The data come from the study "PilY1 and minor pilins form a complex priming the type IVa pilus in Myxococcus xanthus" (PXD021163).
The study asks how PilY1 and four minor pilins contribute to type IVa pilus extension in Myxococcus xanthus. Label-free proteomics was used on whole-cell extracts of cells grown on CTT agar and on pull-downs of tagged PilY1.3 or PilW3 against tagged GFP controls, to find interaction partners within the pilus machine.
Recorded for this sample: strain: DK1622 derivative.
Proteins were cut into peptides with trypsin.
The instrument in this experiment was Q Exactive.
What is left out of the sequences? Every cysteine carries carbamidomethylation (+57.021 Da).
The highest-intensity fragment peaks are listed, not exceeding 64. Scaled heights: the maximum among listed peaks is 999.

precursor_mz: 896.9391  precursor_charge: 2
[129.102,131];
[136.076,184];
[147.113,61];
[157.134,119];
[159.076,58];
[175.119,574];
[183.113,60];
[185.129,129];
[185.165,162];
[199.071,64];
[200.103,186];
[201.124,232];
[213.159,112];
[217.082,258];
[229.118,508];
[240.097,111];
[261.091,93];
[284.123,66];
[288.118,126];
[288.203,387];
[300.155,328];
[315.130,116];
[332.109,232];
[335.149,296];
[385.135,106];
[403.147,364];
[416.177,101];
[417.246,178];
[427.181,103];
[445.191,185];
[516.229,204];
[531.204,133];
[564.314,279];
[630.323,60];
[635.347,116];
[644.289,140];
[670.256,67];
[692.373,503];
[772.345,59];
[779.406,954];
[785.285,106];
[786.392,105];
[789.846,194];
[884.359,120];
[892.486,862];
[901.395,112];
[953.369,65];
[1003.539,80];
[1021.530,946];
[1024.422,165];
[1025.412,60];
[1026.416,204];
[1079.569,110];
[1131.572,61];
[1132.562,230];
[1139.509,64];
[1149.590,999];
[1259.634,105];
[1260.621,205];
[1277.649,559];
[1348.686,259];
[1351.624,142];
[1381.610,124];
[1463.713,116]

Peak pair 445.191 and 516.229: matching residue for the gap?
Spacing 71.038 -> alanine (A), residue mass 71.037.

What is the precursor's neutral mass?
Result 1791.864 Da; calc: (m/z − 1.00728) × 2.

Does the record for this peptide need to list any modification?
No modification to report.

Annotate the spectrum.
175.119 is y1 +R | 288.203 is y2 +I | 417.246 is y3 +E | 564.314 is y4 +F | 635.347 is y5 +A | 692.373 is y6 +G | 779.406 is y7 +S | 892.486 is y8 +L | 1021.530 is y9 +E | 1149.590 is y10 +Q | 1277.649 is y11 +Q | 1348.686 is y12 +A | 1463.713 is y13 +D | 229.118 is b2 +ID | 445.191 is b4 +TD | 516.229 is b5 +A | 644.289 is b6 +Q | 772.345 is b7 +Q | 901.395 is b8 +E | 1131.572 is y10-H2O | 1132.562 is y10-NH3 | 1259.634 is y11-H2O | 1260.621 is y11-NH3 | 630.323 is y11-H2O++ | 427.181 is b4-H2O | 884.359 is b8-NH3 | 201.124 is a2 | 199.071 is internal DT-H2O | 200.103 is internal AQ | 217.082 is internal DT | 288.118 is internal TDA | 315.130 is internal DAQ | 332.109 is internal DTD | 403.147 is internal DTDA | 416.177 is internal TDAQ

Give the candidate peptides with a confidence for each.
- IDTDAQQELSGAFEIR: 99%
Likely also present: ALDINQLAAVDGYDCR/2 at m/z 897.43, with 185.129 is b2 | 300.155 is b3 | 335.149 is y2 | 670.256 is y5 | 785.285 is y6 | 1139.509 is y10 | 1381.610 is y12